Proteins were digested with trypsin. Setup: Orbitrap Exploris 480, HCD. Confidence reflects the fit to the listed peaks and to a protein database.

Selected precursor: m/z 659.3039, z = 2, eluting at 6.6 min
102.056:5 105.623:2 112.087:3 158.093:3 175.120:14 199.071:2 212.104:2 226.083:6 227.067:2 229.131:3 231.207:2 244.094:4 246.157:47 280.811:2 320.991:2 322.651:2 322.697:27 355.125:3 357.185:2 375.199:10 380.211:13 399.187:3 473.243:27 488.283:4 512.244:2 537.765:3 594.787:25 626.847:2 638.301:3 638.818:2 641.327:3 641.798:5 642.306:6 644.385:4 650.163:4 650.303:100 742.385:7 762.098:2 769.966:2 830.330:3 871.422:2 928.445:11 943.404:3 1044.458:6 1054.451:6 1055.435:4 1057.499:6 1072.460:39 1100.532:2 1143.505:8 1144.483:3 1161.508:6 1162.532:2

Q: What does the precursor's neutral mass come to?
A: 1316.593 Da, i.e. (m/z − 1.00728) × 2.

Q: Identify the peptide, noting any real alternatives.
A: ENEGEDRIEAR (fairly confident)

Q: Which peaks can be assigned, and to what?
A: y1 (175.120); y2 (246.157); y3 (375.199); y4 (488.283); y5 (644.385); y5 2+ (322.697); y6 2+ (380.211); y8 2+ (473.243); y9 2+ (537.765); y10 2+ (594.787); b2 (244.094); b7 (830.330); b9 (1072.460); b10 (1143.505); y1-NH3 (158.093); y2-NH3 (229.131); y6-NH3 (742.385); y8-NH3 (928.445); y9-NH3 (1057.499); b2-H2O (226.083); b2-NH3 (227.067); b3-H2O (355.125); b9-H2O (1054.451); b9-NH3 (1055.435); a1 (102.056); a9 (1044.458); precursor-H2O 2+ (650.303); immonium R-NH3 (112.087)

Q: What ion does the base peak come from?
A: Peak m/z 650.303 -> precursor-H2O 2+: the whole peptide after loss of water.

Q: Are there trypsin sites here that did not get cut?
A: The peptide has 1, after R7.